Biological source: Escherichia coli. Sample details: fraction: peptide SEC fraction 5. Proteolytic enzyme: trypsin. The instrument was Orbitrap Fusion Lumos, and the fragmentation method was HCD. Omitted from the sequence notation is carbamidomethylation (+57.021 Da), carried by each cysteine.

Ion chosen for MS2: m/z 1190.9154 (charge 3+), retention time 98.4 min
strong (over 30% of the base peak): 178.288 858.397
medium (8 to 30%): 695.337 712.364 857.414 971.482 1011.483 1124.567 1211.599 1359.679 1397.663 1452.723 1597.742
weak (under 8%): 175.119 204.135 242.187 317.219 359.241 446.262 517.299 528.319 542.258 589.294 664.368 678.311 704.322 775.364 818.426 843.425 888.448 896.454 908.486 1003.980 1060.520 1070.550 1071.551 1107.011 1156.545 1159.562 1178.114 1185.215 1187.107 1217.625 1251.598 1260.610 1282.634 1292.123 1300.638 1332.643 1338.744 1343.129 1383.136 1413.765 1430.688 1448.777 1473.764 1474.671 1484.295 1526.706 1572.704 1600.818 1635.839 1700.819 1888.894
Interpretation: EANNLGIPVFAIVDTNSDPDGVDFVIPGN[Deamidated]DDAIR (90%)
Elemental formula: C156H240N40O56; Explained intensity: 39%; Backbone bonds with an ion: 14 of 33; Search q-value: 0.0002; Source protein: Small ribosomal subunit protein uS2 (rpsB, P0A7V2); Protein's organism: Escherichia coli; Observed mass: 3569.724 Da; Order not shown by the fragments: E1-L5, G6-I7, P8-V9, F10-V13, D14-D18, P19-V22, P27-G28, A32-I33
Annotation: 175.119 y1, 359.241 y3, 589.294 y5, 704.322 y6, 858.397 y8, 971.482 y9, 1070.550 y10, 1217.625 y11, 1332.643 y12, 1700.819 y16, 542.258 b5, 712.364 b7, 908.486 b9, 1338.744 b13, 695.337 b7-17, 528.319 int(PVFAI), 1071.551 y10 M+1